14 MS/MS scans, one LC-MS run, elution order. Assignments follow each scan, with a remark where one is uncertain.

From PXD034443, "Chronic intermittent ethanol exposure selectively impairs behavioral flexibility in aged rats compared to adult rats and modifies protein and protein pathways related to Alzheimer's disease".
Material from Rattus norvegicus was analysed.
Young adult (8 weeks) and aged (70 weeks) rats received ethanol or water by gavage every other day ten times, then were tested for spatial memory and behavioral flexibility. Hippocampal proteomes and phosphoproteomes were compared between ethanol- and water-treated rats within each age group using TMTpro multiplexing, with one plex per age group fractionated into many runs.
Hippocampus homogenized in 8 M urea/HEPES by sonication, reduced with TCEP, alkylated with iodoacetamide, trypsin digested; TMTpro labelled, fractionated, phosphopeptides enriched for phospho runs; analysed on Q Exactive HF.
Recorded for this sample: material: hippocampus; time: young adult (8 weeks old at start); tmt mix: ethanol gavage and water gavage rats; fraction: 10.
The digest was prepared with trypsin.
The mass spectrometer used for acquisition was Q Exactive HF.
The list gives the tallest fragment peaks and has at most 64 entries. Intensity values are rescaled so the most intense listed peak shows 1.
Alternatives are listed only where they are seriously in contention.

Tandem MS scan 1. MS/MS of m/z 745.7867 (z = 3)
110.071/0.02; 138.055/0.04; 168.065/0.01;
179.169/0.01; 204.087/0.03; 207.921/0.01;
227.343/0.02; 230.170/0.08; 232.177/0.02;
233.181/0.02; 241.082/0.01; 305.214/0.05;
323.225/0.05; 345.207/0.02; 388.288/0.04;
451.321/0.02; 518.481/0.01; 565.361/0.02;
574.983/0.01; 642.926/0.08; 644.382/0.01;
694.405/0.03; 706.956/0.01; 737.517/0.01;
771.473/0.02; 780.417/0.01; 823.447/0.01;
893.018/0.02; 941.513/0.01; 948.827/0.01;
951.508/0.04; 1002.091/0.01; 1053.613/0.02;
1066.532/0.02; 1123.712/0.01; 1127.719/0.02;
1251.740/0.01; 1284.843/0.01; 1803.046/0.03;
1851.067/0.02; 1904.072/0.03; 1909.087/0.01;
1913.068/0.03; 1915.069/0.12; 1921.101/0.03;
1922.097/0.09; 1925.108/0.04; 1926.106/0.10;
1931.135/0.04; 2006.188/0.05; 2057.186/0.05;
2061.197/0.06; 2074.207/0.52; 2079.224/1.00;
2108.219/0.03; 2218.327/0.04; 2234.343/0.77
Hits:
1. [TMTpro]-K[TMTpro]K[TMTpro]DQEENK[TMTpro], fairly high, 90%
Chemical formula: C73[13C]28H171N17[15N]8O29
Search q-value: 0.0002
Protein: Disheveled-associated activator of morphogenesis 1 (Daam1, A0A8I6GM04)
Order not fixed by the main ion series: none
What each peak is: 305.21 whole tag, 451.32 y1, 565.36 y2, 642.93 b3^2, 694.41 y3, 706.96 b4^2, 737.52 b1, 771.47 b5^2, 823.45 y4, 893.02 b7^2, 951.51 y5, 1066.53 y6, 1284.84 b3

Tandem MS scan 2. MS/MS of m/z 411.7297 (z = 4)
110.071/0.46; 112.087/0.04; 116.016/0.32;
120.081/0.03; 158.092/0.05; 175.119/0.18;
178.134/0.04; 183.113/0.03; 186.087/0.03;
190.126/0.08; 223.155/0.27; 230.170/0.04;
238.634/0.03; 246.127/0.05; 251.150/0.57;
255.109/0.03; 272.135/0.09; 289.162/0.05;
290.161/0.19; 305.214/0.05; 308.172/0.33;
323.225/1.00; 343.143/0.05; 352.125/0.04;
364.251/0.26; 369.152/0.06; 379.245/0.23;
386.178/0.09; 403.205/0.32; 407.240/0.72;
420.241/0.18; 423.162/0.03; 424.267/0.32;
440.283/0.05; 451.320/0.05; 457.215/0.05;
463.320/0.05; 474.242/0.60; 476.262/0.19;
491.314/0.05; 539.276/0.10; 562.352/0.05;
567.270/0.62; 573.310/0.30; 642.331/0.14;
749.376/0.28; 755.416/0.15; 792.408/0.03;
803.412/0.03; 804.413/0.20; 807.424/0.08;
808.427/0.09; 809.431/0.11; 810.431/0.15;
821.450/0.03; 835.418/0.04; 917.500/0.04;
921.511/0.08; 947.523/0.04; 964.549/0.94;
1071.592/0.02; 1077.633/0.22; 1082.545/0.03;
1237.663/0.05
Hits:
1. [TMTpro]-HLGVC[Carbamidomethyl]ISVANNR, low, 55%
2. [TMTpro]-HIGVC[Carbamidomethyl]ISVANNR, very low, 35%
What each peak is (first sequence): 110.07 Imm-H, 112.09 Imm-R-NH3, 158.09 y1-NH3, 175.12 y1, 272.14 y2-NH3, 289.16 y2, 305.21 whole tag, 386.18 y3-NH3, 403.21 y3, 457.22 y4-NH3, 474.24 y4, 573.31 y5, 642.33 y6-H2O, 755.42 y7-H2O, 1071.59 b7

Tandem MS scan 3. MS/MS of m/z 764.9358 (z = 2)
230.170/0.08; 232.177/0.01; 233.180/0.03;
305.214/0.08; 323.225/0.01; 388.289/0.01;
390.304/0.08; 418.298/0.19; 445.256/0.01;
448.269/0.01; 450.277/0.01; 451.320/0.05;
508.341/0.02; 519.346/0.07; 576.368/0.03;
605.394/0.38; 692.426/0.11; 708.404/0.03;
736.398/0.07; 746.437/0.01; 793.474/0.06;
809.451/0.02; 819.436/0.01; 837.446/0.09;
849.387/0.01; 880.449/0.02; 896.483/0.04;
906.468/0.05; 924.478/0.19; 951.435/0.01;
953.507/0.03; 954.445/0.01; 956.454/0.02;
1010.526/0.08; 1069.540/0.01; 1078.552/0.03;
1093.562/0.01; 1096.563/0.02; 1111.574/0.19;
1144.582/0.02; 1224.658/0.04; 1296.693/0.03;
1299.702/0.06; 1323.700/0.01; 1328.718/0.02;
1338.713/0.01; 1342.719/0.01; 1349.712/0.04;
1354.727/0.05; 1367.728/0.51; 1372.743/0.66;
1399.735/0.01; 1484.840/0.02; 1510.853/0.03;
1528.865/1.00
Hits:
1. [TMTpro]-ITGC[Carbamidomethyl]TSPGK[TMTpro], high, 99%
Chemical formula: C53[13C]14H115N13[15N]4O20S
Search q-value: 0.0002
Protein: T-complex protein 1 subunit delta (Cct4, Q7TPB1)
Order not fixed by the main ion series: none
What each peak is: 305.21 whole tag, 390.30 a1, 418.30 b1, 451.32 y1, 508.34 y2, 519.35 b2, 576.37 b3, 605.39 y3, 692.43 y4, 708.40 a4, 736.40 b4, 793.47 y5, 809.45 a5, 819.44 b5-H2O, 837.45 b5, 896.48 a6, 906.47 b6-H2O, 924.48 b6, 953.51 y6, 1010.53 y7, 1078.55 b8, 1093.56 y8-H2O, 1111.57 y8, 1528.87 p

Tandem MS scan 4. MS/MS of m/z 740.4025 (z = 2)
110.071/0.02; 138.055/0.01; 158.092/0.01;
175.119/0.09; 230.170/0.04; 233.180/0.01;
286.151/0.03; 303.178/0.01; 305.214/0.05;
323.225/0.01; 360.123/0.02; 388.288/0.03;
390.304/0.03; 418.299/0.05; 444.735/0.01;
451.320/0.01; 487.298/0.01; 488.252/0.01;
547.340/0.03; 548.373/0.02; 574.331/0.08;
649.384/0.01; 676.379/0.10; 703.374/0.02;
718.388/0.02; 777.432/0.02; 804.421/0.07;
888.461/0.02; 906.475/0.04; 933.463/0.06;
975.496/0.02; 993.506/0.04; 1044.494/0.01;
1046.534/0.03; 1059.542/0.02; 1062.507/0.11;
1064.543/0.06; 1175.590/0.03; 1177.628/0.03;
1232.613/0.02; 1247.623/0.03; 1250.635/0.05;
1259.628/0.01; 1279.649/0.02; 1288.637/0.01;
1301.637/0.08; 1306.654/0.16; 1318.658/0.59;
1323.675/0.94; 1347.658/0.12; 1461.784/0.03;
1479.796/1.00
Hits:
1. [TMTpro]-IEETESALQR, high, 99%
Chemical formula: C56[13C]7H107N15[15N]2O23
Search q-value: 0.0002
Protein: Janus kinase and microtubule interacting protein 3 (Jakmip3, D3ZXX4)
Order not fixed by the main ion series: none
What each peak is: 158.09 y1-NH3, 175.12 y1, 286.15 y2-NH3, 303.18 y2, 305.21 whole tag, 390.30 a1, 418.30 b1, 487.30 y4, 547.34 b2, 574.33 y5, 676.38 b3, 703.37 y6, 777.43 b4, 804.42 y7, 888.46 b5-H2O, 906.48 b5, 933.46 y8, 975.50 b6-H2O, 993.51 b6, 1044.49 y9-H2O, 1046.53 b7-H2O, 1062.51 y9, 1064.54 b7, 1177.63 b8, 1479.80 p

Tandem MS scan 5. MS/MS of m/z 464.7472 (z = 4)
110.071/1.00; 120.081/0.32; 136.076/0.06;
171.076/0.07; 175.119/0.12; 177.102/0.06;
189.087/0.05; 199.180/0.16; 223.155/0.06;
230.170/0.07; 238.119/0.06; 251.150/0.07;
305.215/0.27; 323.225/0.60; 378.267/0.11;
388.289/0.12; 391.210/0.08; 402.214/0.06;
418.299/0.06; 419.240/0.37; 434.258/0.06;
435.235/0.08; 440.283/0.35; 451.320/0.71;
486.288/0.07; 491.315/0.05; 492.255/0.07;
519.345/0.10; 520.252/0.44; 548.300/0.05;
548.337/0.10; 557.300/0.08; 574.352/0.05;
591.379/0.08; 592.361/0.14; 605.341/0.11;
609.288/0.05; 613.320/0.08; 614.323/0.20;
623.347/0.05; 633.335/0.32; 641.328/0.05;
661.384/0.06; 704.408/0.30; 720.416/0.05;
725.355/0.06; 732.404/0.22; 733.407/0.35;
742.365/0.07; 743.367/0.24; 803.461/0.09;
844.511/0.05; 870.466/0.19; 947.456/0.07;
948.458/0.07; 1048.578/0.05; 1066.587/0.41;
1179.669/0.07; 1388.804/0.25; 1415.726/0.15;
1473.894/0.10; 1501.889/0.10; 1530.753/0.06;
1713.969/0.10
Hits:
1. [TMTpro]-ILTDYGFEGHPFR, fairly high, 90%
Chemical formula: C81[13C]7H127N19[15N]2O23
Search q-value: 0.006
Order not fixed by the main ion series: L2-F7, G9-H10, P11-F12
What each peak is: 110.07 Imm-H, 120.08 Imm-F, 136.08 Imm-Y, 175.12 y1, 305.22 whole tag, 402.21 y3-NH3, 418.30 b1, 419.24 y3, 613.32 y5, 742.37 y6

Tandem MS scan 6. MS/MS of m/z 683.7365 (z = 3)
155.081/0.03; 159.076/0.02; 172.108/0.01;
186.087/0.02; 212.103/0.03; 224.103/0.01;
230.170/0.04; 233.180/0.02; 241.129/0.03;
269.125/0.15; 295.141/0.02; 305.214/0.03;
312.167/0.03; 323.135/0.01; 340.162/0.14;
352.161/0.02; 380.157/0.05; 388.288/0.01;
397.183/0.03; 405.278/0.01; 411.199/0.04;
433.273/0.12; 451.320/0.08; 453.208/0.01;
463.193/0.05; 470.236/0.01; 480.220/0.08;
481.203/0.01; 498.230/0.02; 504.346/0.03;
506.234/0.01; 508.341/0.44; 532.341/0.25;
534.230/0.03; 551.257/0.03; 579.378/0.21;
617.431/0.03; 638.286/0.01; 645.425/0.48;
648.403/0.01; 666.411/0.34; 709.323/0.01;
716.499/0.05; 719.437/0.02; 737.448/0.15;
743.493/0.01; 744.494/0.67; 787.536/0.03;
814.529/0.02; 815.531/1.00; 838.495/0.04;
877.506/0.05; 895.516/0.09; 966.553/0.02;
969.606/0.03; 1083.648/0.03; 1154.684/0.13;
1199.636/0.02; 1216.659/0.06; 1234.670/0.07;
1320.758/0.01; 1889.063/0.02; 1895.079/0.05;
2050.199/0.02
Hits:
1. [TMTpro]-QVLVAPGNAGTASAGK[TMTpro], high, 99%
Chemical formula: C77[13C]14H155N21[15N]4O27
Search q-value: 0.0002
Protein: Trifunctional purine biosynthetic protein adenosine-3 (Gart, A6JLG8)
Order not fixed by the main ion series: P6-G7
What each peak is: 155.08 int(PG), 159.08 int(GT), 186.09 int(NA), 269.13 int(PGN), 305.21 whole tag, 340.16 int(APGN), 397.18 int(PGNAG), 405.28 a1, 433.27 b1, 451.32 y1, 498.23 int(PGNAGT), 504.35 a2, 508.34 y2, 532.34 b2, 579.38 y3, 617.43 a3, 645.43 b3, 648.40 y4-H2O, 666.41 y4, 716.50 a4, 719.44 y5-H2O, 737.45 y5, 744.49 b4, 787.54 a5, 815.53 b5, 838.50 y6, 877.51 y7-H2O, 895.52 y7, 966.55 y8, 969.61 b7, 1083.65 b8, 1154.68 b9, 1216.66 y11-H2O, 1234.67 y11

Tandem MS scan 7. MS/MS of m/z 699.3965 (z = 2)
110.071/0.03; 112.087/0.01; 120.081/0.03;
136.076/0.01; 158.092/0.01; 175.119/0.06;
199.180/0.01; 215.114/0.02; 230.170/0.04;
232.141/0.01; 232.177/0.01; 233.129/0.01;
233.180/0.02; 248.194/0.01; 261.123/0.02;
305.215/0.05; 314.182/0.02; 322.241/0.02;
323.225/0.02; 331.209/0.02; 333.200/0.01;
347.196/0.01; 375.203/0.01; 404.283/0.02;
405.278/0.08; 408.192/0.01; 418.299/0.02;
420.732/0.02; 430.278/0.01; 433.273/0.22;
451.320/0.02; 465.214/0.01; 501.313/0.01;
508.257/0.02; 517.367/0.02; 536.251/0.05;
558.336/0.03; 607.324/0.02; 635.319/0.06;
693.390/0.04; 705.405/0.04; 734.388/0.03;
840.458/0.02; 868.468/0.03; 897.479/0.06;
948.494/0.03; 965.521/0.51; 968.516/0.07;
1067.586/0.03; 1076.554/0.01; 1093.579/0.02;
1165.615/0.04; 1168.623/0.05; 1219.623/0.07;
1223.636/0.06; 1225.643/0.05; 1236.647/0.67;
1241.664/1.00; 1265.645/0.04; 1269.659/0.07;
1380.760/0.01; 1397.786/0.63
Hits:
1. [TMTpro]-QPYFGAVVGR, high, 99%
Chemical formula: C59[13C]7H101N15[15N]2O16
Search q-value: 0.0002
Protein: Galactose mutarotase (Galm, Q66HG4)
Order not fixed by the main ion series: none
What each peak is: 112.09 Imm-R-NH3, 120.08 Imm-F, 136.08 Imm-Y, 158.09 y1-NH3, 175.12 y1, 215.11 y2-NH3, 232.14 y2, 305.22 whole tag, 314.18 y3-NH3, 331.21 y3, 375.20 int(FGAV), 405.28 a1, 408.19 int(PYF), 430.28 y4, 433.27 b1, 465.21 int(PYFG), 501.31 y5, 536.25 int(PYFGA), 558.34 y6, 635.32 int(PYFGAV), 693.39 b3, 705.41 y7, 840.46 b4, 868.47 y8, 897.48 b5, 948.49 y9-NH3, 965.52 y9, 968.52 b6, 1067.59 b7, 1397.79 p

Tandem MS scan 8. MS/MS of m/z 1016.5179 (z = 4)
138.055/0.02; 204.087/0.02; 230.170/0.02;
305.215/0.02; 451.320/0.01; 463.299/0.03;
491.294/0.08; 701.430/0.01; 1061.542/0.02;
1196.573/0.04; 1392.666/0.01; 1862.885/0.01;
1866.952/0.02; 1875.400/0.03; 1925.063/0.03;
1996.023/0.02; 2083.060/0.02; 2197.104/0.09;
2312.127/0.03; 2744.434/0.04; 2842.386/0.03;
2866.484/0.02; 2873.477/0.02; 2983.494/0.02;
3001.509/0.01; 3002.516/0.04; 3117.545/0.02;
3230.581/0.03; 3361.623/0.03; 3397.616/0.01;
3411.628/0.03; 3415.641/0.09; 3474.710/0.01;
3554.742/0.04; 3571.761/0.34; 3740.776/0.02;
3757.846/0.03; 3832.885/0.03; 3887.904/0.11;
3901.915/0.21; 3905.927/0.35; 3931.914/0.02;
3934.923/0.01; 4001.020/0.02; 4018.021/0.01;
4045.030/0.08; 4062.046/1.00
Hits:
1. [TMTpro]-WPLMNDEEK[TMTpro]DNSSTVSIVGRPVAVSC[Carbamidomethyl]SYTGR, fairly high, 90%
Chemical formula: C162[13C]14H282N44[15N]4O57S2
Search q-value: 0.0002
Protein: Dmx-like 2 (Dmxl2, F1M3W5)
Order not fixed by the main ion series: P2-L3, M4-N5, S13-R20, P21-R31
What each peak is: 305.22 whole tag, 463.30 a1, 491.29 b1, 701.43 b3, 1061.54 b6, 1196.57 y11, 1392.67 y13-NH3, 1866.95 b10, 1996.02 y19, 2083.06 y20, 2197.10 y21, 2312.13 y22, 2744.43 y23, 2873.48 y24, 3002.52 y25, 3117.55 y26, 3554.74 y30-H2O

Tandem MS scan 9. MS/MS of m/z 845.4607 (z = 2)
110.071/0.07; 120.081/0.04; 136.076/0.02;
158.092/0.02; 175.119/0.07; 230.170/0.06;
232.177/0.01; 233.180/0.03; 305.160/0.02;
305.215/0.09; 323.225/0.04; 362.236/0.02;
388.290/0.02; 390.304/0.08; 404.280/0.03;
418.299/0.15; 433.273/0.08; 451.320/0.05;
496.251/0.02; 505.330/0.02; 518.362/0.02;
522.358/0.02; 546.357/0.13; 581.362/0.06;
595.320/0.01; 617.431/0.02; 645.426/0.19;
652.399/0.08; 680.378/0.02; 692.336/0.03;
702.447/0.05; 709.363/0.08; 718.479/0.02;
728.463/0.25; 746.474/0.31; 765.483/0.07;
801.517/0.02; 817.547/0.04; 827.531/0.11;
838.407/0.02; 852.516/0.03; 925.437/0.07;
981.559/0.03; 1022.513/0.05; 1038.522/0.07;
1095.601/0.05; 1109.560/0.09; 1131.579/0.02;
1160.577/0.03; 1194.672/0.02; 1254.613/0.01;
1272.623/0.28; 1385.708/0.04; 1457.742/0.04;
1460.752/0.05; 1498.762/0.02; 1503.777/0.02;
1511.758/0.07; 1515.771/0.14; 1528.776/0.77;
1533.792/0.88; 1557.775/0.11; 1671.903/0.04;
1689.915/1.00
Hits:
1. [TMTpro]-IYALSENVSSFR, high, 99%
Chemical formula: C70[13C]7H121N17[15N]2O23
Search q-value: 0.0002
Protein: Similar to UV radiation resistance associated, isoform CRA_d (Uvrag, A6I6F4)
Order not fixed by the main ion series: S9-F11
What each peak is: 120.08 Imm-F, 136.08 Imm-Y, 158.09 y1-NH3, 175.12 y1, 305.16 y2-NH3, 305.22 whole tag, 390.30 a1, 418.30 b1, 496.25 y4, 581.36 b2, 595.32 y5, 652.40 b3, 692.34 y6-NH3, 709.36 y6, 765.48 b4, 838.41 y7, 852.52 b5, 925.44 y8, 981.56 b6, 1038.52 y9, 1095.60 b7, 1109.56 y10, 1194.67 b8, 1254.61 y11-H2O, 1272.62 y11, 1689.92 p

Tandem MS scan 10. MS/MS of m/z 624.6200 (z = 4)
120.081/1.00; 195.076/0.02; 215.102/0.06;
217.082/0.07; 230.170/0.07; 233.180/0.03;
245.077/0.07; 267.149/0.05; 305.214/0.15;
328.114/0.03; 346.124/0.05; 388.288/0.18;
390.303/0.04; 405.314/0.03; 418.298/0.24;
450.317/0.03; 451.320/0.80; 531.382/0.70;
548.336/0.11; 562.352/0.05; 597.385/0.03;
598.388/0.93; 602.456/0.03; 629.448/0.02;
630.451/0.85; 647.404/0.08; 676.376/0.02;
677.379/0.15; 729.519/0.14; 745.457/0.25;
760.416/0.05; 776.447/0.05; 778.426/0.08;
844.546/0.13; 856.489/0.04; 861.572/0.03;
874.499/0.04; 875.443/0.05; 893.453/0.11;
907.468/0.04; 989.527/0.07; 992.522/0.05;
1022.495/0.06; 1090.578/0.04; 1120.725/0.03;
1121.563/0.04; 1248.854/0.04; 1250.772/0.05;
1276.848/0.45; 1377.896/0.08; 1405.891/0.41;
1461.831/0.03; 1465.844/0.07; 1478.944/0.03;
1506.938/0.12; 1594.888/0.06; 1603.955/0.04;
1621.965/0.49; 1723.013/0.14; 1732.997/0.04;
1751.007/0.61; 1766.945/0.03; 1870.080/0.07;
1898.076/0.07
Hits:
1. [TMTpro]-LLVVDK[TMTpro]ETDEFFK[TMTpro], high, 99%
Chemical formula: C98[13C]21H190N18[15N]6O32
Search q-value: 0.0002
Protein: Na(+)/H(+) exchange regulatory cofactor NHE-RF1 (Nherf1, Q9JJ19)
Order not fixed by the main ion series: none
What each peak is: 120.08 Imm-F, 215.10 int(VD), 217.08 int(TD), 245.08 int(DE), 305.21 whole tag, 328.11 int(ETD-H2O), 346.12 int(ETD), 390.30 a1, 418.30 b1, 451.32 y1, 531.38 b2, 548.34 int(DK[TMTpro]), 562.35 int(K[TMTpro]E), 598.39 y2, 602.46 a3, 630.45 b3, 647.40 int(VDK[TMTpro]), 677.38 int(DK[TMTpro]E), 729.52 b4, 745.46 y3, 776.45 int(VDK[TMTpro]E), 778.43 int(DK[TMTpro]ET), 844.55 b5, 856.49 y4-H2O, 874.50 y4, 989.53 y5, 1090.58 y6, 1248.85 a6, 1276.85 b6, 1377.90 a7, 1405.89 b7, 1478.94 a8, 1506.94 b8, 1603.96 b9-H2O, 1621.97 b9, 1723.01 a10, 1733.00 b10-H2O, 1751.01 b10, 1766.95 y9, 1870.08 a11, 1898.08 b11

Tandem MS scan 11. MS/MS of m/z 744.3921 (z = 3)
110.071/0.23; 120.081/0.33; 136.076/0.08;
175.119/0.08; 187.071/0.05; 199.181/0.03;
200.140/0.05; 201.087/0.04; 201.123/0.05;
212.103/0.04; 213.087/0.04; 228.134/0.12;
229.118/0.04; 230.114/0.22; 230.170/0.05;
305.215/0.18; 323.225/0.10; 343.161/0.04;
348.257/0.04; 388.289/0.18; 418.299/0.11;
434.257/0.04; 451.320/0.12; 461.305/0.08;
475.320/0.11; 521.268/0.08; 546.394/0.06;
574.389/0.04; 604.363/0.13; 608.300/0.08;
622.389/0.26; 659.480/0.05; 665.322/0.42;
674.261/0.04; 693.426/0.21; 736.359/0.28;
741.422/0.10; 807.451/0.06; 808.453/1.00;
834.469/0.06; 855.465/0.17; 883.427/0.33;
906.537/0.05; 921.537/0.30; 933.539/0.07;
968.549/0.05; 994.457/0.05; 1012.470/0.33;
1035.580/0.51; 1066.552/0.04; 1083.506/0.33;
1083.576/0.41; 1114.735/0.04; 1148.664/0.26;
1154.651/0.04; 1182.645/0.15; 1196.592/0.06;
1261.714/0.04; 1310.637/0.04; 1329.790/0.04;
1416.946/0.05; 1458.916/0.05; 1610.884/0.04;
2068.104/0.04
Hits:
1. [TMTpro]-LGFADLNLAEFAGSGSTTR, high, 99%
Chemical formula: C92[13C]7H156N24[15N]2O32
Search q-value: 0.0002
Protein: EEIG family member 2 (Eeig2, A0A0G2JVH9)
Order not fixed by the main ion series: G15-T18
What each peak is: 120.08 Imm-F, 175.12 y1, 187.07 int(AD), 200.14 int(LN-CO), 201.09 int(AE), 201.12 int(DL-CO), 228.13 int(LN), 229.12 int(DL), 305.22 whole tag, 343.16 int(DLN), 418.30 b1, 475.32 b2, 521.27 y5, 608.30 y6, 622.39 b3, 665.32 y7, 693.43 b4, 736.36 y8, 808.45 b5, 883.43 y9, 921.54 b6, 994.46 y10-H2O, 1012.47 y10, 1035.58 b7, 1083.51 y11, 1148.66 b8, 1196.59 y12, 1310.64 y13

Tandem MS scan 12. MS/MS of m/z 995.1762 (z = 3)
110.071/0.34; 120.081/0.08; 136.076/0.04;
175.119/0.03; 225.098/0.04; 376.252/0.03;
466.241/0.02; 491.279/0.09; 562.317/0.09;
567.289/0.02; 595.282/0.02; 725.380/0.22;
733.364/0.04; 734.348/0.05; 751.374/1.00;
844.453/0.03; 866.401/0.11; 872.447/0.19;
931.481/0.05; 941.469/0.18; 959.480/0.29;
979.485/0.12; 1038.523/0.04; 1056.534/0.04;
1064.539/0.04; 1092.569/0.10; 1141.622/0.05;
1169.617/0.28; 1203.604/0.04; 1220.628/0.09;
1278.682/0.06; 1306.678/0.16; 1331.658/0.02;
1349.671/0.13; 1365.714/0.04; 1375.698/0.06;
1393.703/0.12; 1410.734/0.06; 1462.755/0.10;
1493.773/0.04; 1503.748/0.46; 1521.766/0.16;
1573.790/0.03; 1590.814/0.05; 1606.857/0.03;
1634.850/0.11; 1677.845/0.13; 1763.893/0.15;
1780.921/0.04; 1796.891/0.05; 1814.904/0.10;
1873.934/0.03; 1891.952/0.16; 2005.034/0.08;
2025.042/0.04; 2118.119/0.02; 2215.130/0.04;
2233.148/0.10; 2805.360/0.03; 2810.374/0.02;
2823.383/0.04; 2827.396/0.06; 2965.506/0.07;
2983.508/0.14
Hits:
1. [TMTpro]-ADAYFSPIHSQLEQLLDPSSFTGR, high, 99%
Chemical formula: C128[13C]7H204N32[15N]2O42
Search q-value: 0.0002
Protein: Adenylosuccinate lyase (Adsl, A6HSY1)
Order not fixed by the main ion series: P18-S19, S20-G23
What each peak is: 110.07 Imm-H, 120.08 Imm-F, 136.08 Imm-Y, 175.12 y1, 225.10 int(HS), 376.25 b1, 466.24 int(IHSQ), 491.28 b2, 562.32 b3, 567.29 y5, 725.38 b4, 733.36 y7-H2O, 734.35 y7-NH3, 751.37 y7, 844.45 a5, 866.40 y8, 872.45 b5, 931.48 a6, 941.47 b6-H2O, 959.48 b6, 979.49 y9, 1038.52 b7-H2O, 1056.53 b7, 1092.57 y10, 1141.62 a8, 1169.62 b8, 1203.60 y11-NH3, 1220.63 y11, 1278.68 a9, 1306.68 b9, 1331.66 y12-H2O, 1349.67 y12, 1365.71 a10, 1375.70 b10-H2O, 1393.70 b10, 1462.76 y13, 1493.77 a11, 1503.75 b11-H2O, 1521.77 b11, 1573.79 y14-NH3, 1590.81 y14, 1606.86 a12, 1634.85 b12, 1677.85 y15, 1763.89 b13, 1796.89 y16-H2O, 1814.90 y16, 1873.93 b14-H2O, 1891.95 b14, 2005.03 b15, 2025.04 y18, 2118.12 b16, 2215.13 b17-H2O, 2233.15 b17, 2983.51 p

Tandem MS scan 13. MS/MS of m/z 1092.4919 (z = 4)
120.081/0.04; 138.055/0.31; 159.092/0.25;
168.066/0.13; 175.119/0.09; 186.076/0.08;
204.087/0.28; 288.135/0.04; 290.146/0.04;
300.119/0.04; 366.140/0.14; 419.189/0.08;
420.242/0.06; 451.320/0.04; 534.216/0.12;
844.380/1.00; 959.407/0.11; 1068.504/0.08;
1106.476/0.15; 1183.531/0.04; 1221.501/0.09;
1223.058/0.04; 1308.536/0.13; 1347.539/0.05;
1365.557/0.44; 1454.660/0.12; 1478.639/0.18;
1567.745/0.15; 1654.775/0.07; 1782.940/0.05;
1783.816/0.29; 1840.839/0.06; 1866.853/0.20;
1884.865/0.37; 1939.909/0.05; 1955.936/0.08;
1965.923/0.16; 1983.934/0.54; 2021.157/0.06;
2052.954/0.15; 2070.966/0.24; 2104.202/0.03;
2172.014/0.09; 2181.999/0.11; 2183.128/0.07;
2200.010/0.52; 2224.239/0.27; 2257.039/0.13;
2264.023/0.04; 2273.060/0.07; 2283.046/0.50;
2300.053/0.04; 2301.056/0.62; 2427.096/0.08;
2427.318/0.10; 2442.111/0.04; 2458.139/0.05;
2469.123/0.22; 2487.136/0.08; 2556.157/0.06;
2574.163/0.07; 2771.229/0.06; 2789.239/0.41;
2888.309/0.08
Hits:
1. [TMTpro]-DMMGLTDDRDISETVSETWSTDVLGSDFDPNVDEDR, high, 99%
Chemical formula: C175[13C]7H281N45[15N]2O73S2
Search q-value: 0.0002
Protein: GTPase activating protein and VPS9 domains 1 (Gapvd1, A0A8I5Y674)
Order not fixed by the main ion series: M2-D7, R9-D10, T21-V23, P30-V32
What each peak is: 120.08 Imm-F, 159.09 Imm-W, 175.12 y1, 288.14 int(TW), 290.15 y2, 419.19 y3, 420.24 b1, 534.22 y4, 844.38 y7, 959.41 y8, 1068.50 b7, 1106.48 y9, 1183.53 b8, 1221.50 y10, 1308.54 y11, 1347.54 y12-H2O, 1365.56 y12, 1454.66 b10, 1478.64 y13, 1567.75 b11, 1654.78 b12, 1783.82 b13, 1866.85 b14-H2O, 1884.87 b14, 1955.94 a15, 1965.92 b15-H2O, 1983.93 b15, 2052.95 b16-H2O, 2070.97 b16, 2172.01 a17, 2182.00 b17-H2O, 2200.01 b17, 2273.06 a18, 2283.05 b18-H2O, 2301.06 b18, 2469.12 b19-H2O, 2487.14 b19, 2556.16 b20-H2O, 2574.16 b20

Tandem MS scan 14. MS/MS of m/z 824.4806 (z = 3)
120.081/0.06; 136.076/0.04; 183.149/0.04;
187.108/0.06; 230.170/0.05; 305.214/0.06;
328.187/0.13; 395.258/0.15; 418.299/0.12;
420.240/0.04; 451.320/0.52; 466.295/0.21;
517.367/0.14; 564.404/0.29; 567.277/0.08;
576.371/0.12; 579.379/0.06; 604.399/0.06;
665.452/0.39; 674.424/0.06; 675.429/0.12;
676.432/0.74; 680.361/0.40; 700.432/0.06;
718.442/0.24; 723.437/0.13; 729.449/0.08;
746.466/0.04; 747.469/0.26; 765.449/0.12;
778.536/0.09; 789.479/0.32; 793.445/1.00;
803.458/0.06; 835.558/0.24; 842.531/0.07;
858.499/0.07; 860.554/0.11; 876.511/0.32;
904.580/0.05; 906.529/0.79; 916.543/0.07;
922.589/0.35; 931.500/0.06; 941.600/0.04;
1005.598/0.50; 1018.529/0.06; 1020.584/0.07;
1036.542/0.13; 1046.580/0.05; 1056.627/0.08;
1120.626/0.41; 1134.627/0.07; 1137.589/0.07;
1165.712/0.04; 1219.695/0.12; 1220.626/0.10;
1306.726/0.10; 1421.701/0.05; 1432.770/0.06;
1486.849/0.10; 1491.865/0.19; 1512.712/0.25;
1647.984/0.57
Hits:
1. [TMTpro]-DM[Oxidation]LILVDVSGSVSGLTLK[TMTpro], high, 99%
Chemical formula: C97[13C]14H193N21[15N]4O34S
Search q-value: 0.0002
Protein: Voltage-dependent calcium channel subunit alpha-2/delta-1 (Cacna2d1, P54290)
Order not fixed by the main ion series: G10-V12
What each peak is: 187.11 int(VS), 305.21 whole tag, 328.19 int(LVD), 420.24 b1, 451.32 y1, 564.40 y2, 567.28 b2, 665.45 y3, 680.36 b3, 729.45 b4-CH4SO, 765.45 a4, 778.54 y4, 793.45 b4, 835.56 y5, 842.53 b5-CH4SO, 904.58 y6-H2O, 906.53 b5, 922.59 y6, 941.60 b6-CH4SO, 1005.60 b6, 1056.63 b7-CH4SO, 1120.63 b7, 1165.71 y9, 1219.70 b8, 1306.73 b9, 1432.77 b11-H2O